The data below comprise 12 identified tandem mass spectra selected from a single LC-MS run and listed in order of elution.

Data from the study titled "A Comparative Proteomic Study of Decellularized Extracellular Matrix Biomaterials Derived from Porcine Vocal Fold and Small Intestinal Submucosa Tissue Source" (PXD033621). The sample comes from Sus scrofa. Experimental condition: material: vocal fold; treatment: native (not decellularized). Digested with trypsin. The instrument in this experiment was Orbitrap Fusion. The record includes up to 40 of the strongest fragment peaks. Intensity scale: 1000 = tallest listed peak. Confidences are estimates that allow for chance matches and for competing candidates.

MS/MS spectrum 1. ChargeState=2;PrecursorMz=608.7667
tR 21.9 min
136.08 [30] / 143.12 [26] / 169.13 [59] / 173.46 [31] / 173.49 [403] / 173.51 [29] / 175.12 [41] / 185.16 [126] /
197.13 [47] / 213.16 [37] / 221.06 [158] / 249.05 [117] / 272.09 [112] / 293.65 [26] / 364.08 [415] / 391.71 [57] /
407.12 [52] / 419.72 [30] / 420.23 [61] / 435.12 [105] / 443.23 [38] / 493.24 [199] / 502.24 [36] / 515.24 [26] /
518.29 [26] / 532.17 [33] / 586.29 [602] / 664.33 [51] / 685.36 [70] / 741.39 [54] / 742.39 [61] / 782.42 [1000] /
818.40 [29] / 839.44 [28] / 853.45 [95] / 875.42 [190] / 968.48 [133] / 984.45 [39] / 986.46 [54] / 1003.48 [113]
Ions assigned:
y7: 782.42
y5: 586.29
b3: 364.08
a2: 221.06
y9: 968.48
b2: 249.05
b4: 435.12
y8: 853.45
y6: 685.36
internal PV-CO: 169.13
y7++: 391.71
a4: 407.12
internal PV: 197.13
y1: 175.12
b5: 532.17
y5++: 293.65
Putative IDs:
#1 SC[Carboxymethyl]DAPVPENAR, 0.99
Modified residues: carboxymethylation on C2; Formula: C48H77N15O20S; Measured neutral mass: 1215.519 Da

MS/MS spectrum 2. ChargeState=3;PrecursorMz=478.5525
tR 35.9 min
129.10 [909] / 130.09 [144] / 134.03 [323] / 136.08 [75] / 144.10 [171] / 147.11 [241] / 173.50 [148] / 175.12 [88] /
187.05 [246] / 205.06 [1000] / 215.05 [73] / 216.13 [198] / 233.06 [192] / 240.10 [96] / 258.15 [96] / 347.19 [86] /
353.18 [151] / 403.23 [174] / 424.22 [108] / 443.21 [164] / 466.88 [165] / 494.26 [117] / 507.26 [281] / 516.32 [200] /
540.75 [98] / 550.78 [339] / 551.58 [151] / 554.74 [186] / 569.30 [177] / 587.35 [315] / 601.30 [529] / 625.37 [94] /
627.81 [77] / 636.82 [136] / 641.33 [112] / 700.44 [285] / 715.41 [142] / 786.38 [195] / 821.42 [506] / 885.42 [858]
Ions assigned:
a2: 205.06
y1-H2O: 129.10
y7: 885.42
y10++: 601.30
y7-CH4SO: 821.42
y9++: 550.78
a1: 134.03
y8++: 507.26
y1: 147.11
internal SK: 216.13
b2: 233.06
y10-CH4SO++: 569.30
y7++: 443.21
y1-NH3: 130.09
y11++: 636.82
y4: 494.26
y5: 641.33
y2-H2O: 258.15
y3: 347.19
y11-H2O++: 627.81
b2-H2O: 215.05
Putative IDs:
#1 C[Carboxymethyl]ATSKPM[Oxidation]FFAEK, 0.99
Modified residues: carboxymethylation on C1 and oxidation on M7; Formula: C63H96N14O20S2; Measured neutral mass: 1432.636 Da

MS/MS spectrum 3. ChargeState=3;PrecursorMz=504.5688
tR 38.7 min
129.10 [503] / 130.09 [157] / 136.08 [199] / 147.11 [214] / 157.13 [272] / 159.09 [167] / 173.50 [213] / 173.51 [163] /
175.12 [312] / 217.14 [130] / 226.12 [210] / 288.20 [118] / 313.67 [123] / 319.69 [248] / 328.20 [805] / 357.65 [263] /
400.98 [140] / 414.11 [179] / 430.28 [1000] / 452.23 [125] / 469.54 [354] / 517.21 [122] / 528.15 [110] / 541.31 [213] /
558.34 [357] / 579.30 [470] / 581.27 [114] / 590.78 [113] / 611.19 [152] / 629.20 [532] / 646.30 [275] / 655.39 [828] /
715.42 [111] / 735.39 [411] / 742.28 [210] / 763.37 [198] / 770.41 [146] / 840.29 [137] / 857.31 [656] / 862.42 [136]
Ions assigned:
y4: 430.28
y6: 655.39
y6++: 328.20
b7: 857.31
b5: 629.20
y5: 558.34
y1: 175.12
y6-NH3++: 319.69
y5-NH3: 541.31
b6: 742.28
internal PQ: 226.12
b3: 414.11
b5-H2O: 611.19
y7: 770.41
b7-NH3: 840.29
b4: 528.15
Putative IDs:
#1 DC[Carboxymethyl]HNTLDPQGVVR, 0.99
Modified residues: carboxymethylation on C2; Formula: C61H98N20O23S; Measured neutral mass: 1510.685 Da

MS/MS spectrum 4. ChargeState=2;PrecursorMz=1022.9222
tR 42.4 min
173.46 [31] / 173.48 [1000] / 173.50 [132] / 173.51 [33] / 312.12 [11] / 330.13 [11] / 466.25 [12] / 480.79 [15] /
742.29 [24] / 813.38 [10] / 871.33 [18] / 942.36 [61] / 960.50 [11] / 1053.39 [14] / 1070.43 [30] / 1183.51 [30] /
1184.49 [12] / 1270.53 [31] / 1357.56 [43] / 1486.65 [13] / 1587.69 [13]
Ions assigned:
y7: 942.36
y11: 1357.56
y10: 1270.53
y8: 1070.43
y9: 1183.51
y5: 742.29
y6: 871.33
y8-NH3: 1053.39
y3: 466.25
b3: 330.13
b3-H2O: 312.12
Putative IDs:
#1 EAEETQSSLQAEC[Carboxymethyl]DQYR, 0.99
Modified residues: carboxymethylation on C13; Formula: C81H125N23O37S; Measured neutral mass: 2043.830 Da

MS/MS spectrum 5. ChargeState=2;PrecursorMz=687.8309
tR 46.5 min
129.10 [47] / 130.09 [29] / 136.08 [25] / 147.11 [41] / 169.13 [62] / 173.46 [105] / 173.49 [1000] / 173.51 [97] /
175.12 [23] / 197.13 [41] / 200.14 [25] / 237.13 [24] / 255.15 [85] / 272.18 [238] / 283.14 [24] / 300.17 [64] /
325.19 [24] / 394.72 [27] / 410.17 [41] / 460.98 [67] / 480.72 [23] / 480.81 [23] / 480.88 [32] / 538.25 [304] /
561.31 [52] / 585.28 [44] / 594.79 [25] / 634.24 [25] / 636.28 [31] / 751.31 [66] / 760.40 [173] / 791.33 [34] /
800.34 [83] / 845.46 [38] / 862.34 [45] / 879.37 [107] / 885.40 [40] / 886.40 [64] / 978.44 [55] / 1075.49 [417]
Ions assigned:
y10: 1075.49
y10++: 538.25
a2: 272.18
y8: 879.37
y7: 751.31
b2: 300.17
y9: 978.44
y1-H2O: 129.10
y8-NH3: 862.34
y1: 147.11
y6: 636.28
y1-NH3: 130.09
y11++: 594.79
internal PVQ: 325.19
y9-H2O++: 480.72
Putative IDs:
#1 WLPVQDSGTEDK, 0.99
Modified residues: none; Formula: C60H91N15O22; Measured neutral mass: 1373.647 Da

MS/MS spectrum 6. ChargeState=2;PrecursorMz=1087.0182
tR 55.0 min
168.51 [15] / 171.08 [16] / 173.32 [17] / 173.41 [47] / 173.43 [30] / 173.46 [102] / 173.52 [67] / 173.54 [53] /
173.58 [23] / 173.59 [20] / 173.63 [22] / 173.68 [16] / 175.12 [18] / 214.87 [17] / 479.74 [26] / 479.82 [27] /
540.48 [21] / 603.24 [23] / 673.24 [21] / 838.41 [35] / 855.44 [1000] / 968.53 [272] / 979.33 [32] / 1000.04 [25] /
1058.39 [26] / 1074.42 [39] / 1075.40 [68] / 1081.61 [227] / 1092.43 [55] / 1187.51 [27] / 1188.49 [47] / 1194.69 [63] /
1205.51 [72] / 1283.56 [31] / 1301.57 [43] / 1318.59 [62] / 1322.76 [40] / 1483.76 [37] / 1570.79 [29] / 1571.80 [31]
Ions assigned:
y7: 855.44
y8: 968.53
y9: 1081.61
b11: 1205.51
b10-NH3: 1075.40
y10: 1194.69
b12: 1318.59
b10: 1092.43
b11-NH3: 1188.49
b12-NH3: 1301.57
y11: 1322.76
b10-H2O: 1074.42
y12: 1483.76
y7-NH3: 838.41
b9: 979.33
y13 13C: 1571.80
y13: 1570.79
b11-H2O: 1187.51
b6: 603.24
b7-NH3: 673.24
y1: 175.12
Putative IDs:
#1 NTSDANSC[Carboxymethyl]QIIIPQNQVNR, 0.90
Modified residues: carboxymethylation on C8; Formula: C87H145N29O34S; Measured neutral mass: 2172.022 Da

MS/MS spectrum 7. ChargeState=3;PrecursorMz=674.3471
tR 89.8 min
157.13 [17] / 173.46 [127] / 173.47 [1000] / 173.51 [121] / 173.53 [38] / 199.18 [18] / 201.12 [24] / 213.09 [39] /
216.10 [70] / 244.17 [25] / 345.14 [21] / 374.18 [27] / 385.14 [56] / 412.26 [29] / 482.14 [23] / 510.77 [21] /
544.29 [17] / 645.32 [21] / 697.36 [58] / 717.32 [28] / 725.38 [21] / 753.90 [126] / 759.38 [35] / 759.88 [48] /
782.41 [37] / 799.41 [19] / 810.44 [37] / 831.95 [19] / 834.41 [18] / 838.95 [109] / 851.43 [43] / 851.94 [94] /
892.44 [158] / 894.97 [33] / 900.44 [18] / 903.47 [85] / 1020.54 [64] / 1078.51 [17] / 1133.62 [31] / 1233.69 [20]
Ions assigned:
y7: 892.44
y12++: 753.90
y14++: 838.95
y15++: 903.47
b2: 216.10
y8: 1020.54
y11++: 697.36
b4-NH3: 385.14
y13++: 810.44
y15-NH3++: 894.97
y9: 1133.62
internal LC[Carboxymethyl]V: 374.18
b3: 345.14
y8++: 510.77
Putative IDs:
#1 TNEGILC[Carboxymethyl]VIKPLNYEEK, 0.99
Modified residues: carboxymethylation on C7; Formula: C89H145N21O30S; Measured neutral mass: 2020.019 Da

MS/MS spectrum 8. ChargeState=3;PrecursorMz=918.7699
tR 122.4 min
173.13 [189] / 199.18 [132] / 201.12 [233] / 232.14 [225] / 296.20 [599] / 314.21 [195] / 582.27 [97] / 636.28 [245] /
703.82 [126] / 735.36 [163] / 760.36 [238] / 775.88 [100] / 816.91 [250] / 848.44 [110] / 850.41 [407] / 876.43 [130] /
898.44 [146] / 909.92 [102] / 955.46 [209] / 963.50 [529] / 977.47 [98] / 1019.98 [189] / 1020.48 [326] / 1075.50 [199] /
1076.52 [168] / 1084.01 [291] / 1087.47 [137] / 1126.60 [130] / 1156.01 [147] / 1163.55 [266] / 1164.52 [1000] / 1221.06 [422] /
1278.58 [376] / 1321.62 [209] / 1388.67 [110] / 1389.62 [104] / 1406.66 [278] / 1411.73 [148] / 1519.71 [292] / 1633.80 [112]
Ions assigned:
y19++: 1164.52
b3-H2O: 296.20
y20++: 1221.06
y11: 1278.58
y17++ 13C: 1020.48
y13: 1519.71
y18++: 1084.01
y10: 1163.55
y14++: 816.91
y5: 636.28
y13++: 760.36
b2: 201.12
y2: 232.14
y16++: 955.46
y18-NH3++: 1075.50
b3: 314.21
a2: 173.13
y17++: 1019.98
y6: 735.36
y19-NH3++: 1156.01
y15++: 898.44
y12++: 703.82
y7: 848.44
y12-NH3: 1389.62
y8: 977.47
y10++: 582.27
Putative IDs:
#1 ISILC[Carboxymethyl]QENYIIQDGEEIVC[Carboxymethyl]KDGR, 0.99
Modified residues: carboxymethylation on C5 and carboxymethylation on C19; Formula: C116H188N30O43S2; Measured neutral mass: 2753.288 Da

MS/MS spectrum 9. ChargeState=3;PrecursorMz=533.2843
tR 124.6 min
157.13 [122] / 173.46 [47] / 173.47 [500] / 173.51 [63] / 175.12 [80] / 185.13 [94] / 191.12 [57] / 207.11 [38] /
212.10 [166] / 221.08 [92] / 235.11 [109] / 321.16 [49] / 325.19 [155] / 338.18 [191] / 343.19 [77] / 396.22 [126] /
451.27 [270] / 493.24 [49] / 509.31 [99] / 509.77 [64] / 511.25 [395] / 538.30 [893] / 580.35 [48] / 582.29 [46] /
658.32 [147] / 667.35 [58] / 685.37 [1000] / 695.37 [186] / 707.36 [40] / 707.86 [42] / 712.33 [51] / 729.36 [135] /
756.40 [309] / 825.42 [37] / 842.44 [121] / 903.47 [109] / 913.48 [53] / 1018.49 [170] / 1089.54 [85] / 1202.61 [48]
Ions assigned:
y5: 685.37
y4: 538.30
internal FSLY: 511.25
y6: 756.40
y3: 451.27
y2: 338.18
b7: 695.37
y8: 1018.49
internal PN: 212.10
internal PNL: 325.19
internal PNLADF: 658.32
b4: 396.22
a2: 157.13
b8: 842.44
internal FS: 235.11
y7: 903.47
b5: 509.31
b2: 185.13
y9: 1089.54
y1: 175.12
y5++: 343.19
y5-H2O: 667.35
b9: 913.48
y2-NH3: 321.16
b6: 580.35
y10: 1202.61
y12++ 13C: 707.86
y12++: 707.36
internal FS-CO: 207.11
b8-NH3: 825.42
Putative IDs:
#1 IAPNLADFAFSLYR, 0.99
Modified residues: none; Formula: C76H112N18O20; Measured neutral mass: 1596.831 Da

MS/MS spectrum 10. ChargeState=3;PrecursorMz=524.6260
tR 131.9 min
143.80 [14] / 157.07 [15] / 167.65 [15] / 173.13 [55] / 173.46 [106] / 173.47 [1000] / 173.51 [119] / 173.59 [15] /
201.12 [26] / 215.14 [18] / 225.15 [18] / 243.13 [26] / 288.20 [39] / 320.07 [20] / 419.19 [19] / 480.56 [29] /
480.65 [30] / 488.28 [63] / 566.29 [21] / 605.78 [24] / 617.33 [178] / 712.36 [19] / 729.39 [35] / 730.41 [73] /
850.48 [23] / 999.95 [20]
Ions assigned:
y5: 617.33
y6: 730.41
y4: 488.28
a2: 173.13
y2: 288.20
b2: 201.12
b7-NH3: 712.36
Putative IDs:
#1 SLQTLGEIIEAELR, 0.90
Modified residues: none; Formula: C68H118N18O24; Measured neutral mass: 1570.856 Da

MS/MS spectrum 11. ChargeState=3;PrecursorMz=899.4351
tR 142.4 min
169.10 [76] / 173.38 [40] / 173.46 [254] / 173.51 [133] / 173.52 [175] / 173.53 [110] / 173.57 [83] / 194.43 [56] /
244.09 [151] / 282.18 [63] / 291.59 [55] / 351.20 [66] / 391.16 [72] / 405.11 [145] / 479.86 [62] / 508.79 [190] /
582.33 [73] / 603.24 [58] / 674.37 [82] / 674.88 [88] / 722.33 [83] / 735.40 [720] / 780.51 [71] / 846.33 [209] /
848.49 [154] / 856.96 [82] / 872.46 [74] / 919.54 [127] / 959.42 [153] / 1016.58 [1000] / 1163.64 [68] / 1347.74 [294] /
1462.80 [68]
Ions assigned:
y10: 1016.58
y7: 735.40
y13: 1347.74
b8: 846.33
y10++: 508.79
y8: 848.49
b9: 959.42
b2: 244.09
b3: 405.11
y13++ 13C: 674.88
y13++: 674.37
internal PA: 169.10
y11++: 582.33
internal FQD: 391.16
y11: 1163.64
y3: 351.20
internal PAL: 282.18
Putative IDs:
#1 DQC[Carboxymethyl]LEAGALFQDPSFPALPSSLGFK, 0.90
Modified residues: carboxymethylation on C3; Formula: C122H182N28O39S; Measured neutral mass: 2695.283 Da

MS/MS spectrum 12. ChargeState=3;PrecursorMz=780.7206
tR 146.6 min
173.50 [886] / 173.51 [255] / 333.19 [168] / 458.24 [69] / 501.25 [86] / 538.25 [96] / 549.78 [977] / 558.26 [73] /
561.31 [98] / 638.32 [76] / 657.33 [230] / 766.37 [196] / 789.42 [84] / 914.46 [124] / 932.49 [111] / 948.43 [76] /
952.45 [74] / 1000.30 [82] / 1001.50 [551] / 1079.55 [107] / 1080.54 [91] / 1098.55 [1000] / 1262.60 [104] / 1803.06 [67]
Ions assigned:
y9: 1098.55
y9++: 549.78
y8: 1001.50
b6-H2O: 657.33
y2: 333.19
b9-H2O: 914.46
b9: 932.49
b10: 1079.55
y4: 561.31
internal PPDID: 538.25
y9-H2O: 1080.54
y8++: 501.25
y6: 789.42
Putative IDs:
#1 VSITC[Carboxymethyl]LVTGFYPPDIDVEWK, 0.90
Modified residues: carboxymethylation on C5; Formula: C109H162N22O33S; Measured neutral mass: 2339.140 Da